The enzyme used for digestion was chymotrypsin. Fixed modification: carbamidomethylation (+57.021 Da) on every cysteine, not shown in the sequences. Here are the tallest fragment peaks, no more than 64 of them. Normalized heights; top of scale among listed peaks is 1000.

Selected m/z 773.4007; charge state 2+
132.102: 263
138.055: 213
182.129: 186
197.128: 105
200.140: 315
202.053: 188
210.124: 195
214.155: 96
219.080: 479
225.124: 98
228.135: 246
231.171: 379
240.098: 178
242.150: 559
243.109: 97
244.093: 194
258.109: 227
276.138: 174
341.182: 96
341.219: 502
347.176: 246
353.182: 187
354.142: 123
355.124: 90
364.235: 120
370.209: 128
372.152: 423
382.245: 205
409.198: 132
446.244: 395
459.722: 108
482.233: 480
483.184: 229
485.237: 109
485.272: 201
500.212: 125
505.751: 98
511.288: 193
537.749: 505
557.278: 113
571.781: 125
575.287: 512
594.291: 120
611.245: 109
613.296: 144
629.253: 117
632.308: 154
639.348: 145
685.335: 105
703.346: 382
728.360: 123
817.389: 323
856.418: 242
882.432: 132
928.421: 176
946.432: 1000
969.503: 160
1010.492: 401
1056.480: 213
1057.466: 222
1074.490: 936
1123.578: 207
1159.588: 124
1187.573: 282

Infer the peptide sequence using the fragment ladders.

Converting the precursor at m/z 773.4007 (2+) to neutral mass gives 1544.787 Da.

b ions: N-terminus first, starting mass one proton (1.007):
b2 219.080: +218.073 = a gap consistent with A + M(+15.99), or M + S
b3 347.176: +128.096 = K
b4 446.244: +99.068 = V
b5 575.287: +129.043 = E
b6 632.308: +57.021 = G
b7 703.346: +71.038 = A
b8 817.389: +114.043 = N
b9 946.432: +129.043 = E
b10 1074.490: +128.058 = Q
b11 1187.573: +113.083 = L/I
Whole peptide (MH+, less water) minus the last b ion: 340.21 = a gap, not read here

Together the steps give [gap 218.073]KVEGANEQL[gap 340.21], with each open stretch written as its mass. L is written for L/I.

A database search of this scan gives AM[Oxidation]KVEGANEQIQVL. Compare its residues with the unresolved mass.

Gap 218.073 -> AM[Oxidation] (218.073)
Gap 340.21 -> QVL (340.211)
Whole peptide: calculated 1544.787 Da, measured 1544.787.

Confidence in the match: secure, 99%
Matched peaks: 132.102 y1, 231.171 y2, 219.080 b2, 347.176 b3, 446.244 b4, 575.287 b5, 632.308 b6, 703.346 b7, 817.389 b8, 409.198 b8++, 946.432 b9, 1074.490 b10, 537.749 b10++, 1187.573 b11, 594.291 b11++, 341.219 y3-H2O, 382.245 b4-CH4SO, 511.288 b5-CH4SO, 557.278 b5-H2O, 639.348 b7-CH4SO, 685.335 b7-H2O, 882.432 b9-CH4SO, 928.421 b9-H2O, 1010.492 b10-CH4SO, 1056.480 b10-H2O, 1057.466 b10-NH3, 1123.578 b11-CH4SO, 200.140 int. QV-CO, 214.155 int. QI-CO, 228.135 int. QV, 240.098 int. EQ-H2O, 242.150 int. QI, 243.109 int. GAN, 244.093 int. NE, 258.109 int. EQ, 276.138 int. M[Oxidation]K, 354.142 int. NEQ-H2O, 370.209 int. QIQ, 372.152 int. NEQ, 485.237 int. NEQI